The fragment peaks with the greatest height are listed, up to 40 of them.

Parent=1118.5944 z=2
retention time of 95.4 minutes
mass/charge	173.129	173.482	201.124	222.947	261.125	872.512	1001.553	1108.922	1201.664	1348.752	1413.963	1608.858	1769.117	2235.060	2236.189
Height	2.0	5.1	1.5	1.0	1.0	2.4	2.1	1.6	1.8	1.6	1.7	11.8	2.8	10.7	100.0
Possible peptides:
#1 SILEGQPYFSIEPETAIIKT (prob. 90%)
Molecular formula: C103H162N22O33
Monoisotopic mass: 2235.1675 Da
Precursor mass error: +3.0 ppm
Peak labels:
p	2236.189
y14	1608.858
y8	872.512
y9	1001.553
a2	173.129
y11	1201.664
y12	1348.752
b2	201.124

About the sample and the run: Taxon: Homo sapiens. Sample details: run type: fraction series; strain: SK-N-MC expressing HLA-A*02:01; material: cells; health: Ewing sarcoma; treatment: untreated; extract: HLA class I peptides (bb7.2 immunoprecipitation); fraction: 6. Proteolytic digestion was not part of the sample preparation. MS instrument: Orbitrap Fusion.